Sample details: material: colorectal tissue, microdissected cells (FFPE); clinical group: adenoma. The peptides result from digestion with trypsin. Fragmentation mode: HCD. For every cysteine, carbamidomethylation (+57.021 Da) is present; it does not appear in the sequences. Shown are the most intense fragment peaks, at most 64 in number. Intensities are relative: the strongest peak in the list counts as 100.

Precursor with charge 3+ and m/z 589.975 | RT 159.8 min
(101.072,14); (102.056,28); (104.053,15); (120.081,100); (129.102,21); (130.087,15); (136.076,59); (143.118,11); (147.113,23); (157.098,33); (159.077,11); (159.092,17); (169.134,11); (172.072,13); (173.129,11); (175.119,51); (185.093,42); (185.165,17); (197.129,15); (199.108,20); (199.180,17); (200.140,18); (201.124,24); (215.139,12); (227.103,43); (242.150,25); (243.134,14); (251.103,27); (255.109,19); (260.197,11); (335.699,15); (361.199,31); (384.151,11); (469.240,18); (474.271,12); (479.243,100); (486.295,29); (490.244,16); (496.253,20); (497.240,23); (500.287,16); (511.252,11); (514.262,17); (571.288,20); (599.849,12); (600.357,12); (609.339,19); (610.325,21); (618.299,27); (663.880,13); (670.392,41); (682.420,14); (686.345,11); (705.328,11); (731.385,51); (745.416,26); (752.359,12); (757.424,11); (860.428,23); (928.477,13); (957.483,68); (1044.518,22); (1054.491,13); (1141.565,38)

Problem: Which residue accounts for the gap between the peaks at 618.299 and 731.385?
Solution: The step is 113.086; leucine or isoleucine (L/I) has residue mass 113.084 and matches it.

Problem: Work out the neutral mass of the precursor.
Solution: The value is 1766.903 Da, the product of (m/z − 1.00728) and 3.

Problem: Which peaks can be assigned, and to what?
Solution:
175.119,y1
361.199,y2
490.244,y3
618.299,y4
731.385,y5
860.428,y6
957.483,y7
479.243,y7^2+
1044.518,y8
1141.565,y9
571.288,y9^2+
172.072,b2
514.262,b6
255.109,b3-H2O
384.151,b5-NH3
496.253,b6-H2O
497.240,b6-NH3
609.339,b7-H2O
610.325,b7-NH3
242.150,internal AGL
101.072,imm. Q
102.056,imm. E
159.092,imm. W

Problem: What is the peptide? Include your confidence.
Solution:
* NGTAGLIPSPELQEWR - 99%

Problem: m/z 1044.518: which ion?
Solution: m/z 1044.518 corresponds to y8, i.e. the last 8 residues (SPELQEWR), charge 1+.

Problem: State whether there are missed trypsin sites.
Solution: No.

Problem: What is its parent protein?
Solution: Peripheral plasma membrane protein CASK (CASK, O14936), residues 666 to 681.